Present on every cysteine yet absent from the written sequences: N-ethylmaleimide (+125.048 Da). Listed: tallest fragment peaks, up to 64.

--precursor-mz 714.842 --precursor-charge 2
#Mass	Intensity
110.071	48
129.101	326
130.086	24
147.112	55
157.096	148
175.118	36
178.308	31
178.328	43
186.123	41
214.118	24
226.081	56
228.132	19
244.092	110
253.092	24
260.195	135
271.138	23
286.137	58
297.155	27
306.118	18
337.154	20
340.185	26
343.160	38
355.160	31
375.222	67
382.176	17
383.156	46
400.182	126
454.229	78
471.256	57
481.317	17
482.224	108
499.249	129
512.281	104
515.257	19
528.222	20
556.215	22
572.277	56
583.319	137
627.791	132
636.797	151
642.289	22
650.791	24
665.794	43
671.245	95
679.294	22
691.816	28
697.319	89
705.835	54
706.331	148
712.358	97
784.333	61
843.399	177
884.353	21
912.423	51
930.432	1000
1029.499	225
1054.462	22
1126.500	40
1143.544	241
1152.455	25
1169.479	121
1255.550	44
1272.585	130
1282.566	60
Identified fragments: 147.112 is y1 | 260.195 is y2 | 375.222 is y3 | 512.281 is y4 | 583.319 is y5 | 712.358 is y6 | 843.399 is y7 | 930.432 is y8 | 1029.499 is y9 | 515.257 is y9^2 | 1143.544 is y10 | 572.277 is y10^2 | 1272.585 is y11 | 636.797 is y11^2 | 157.096 is b2 | 286.137 is b3 | 400.182 is b4 | 499.249 is b5 | 1054.462 is b10 | 1169.479 is b11 | 1282.566 is b12 | 130.086 is y1-NH3 | 912.423 is y8-H2O | 1255.550 is y11-NH3 | 627.791 is y11-H2O^2 | 382.176 is b4-H2O | 383.156 is b4-NH3 | 482.224 is b5-NH3 | 1152.455 is b11-NH3 | 129.101 is a2 | 471.256 is a5 | 705.835 is prec-H2O^2 | 706.331 is prec-NH3^2 | 186.123 is int NV-CO | 214.118 is int NV | 226.081 is int EN-H2O | 244.092 is int EN | 253.092 is int HD | 343.160 is int VEN | 110.071 is imm H
Likeliest peptide: GVENVSMEAHDLK
How sure: 99%
Molecular formula: C59H97N17O22S
Precursor neutral mass: 1427.669 Da
Termini: one end was not made by the enzyme
Order not shown by the fragments: G1-V2

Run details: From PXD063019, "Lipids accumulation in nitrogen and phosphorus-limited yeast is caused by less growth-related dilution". The study covers Yarrowia lipolytica and Rhodotorula toruloides. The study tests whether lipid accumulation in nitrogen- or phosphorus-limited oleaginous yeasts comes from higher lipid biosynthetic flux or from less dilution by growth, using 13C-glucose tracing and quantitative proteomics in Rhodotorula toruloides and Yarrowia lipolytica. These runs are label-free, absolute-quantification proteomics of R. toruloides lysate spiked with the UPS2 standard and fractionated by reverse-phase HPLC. Experimental condition: strain: IFO0880; material: cells; method: label-free data-dependent acquisition, Orbitrap Fusion Lumos. Enzyme: trypsin. Fragmentation | HCD.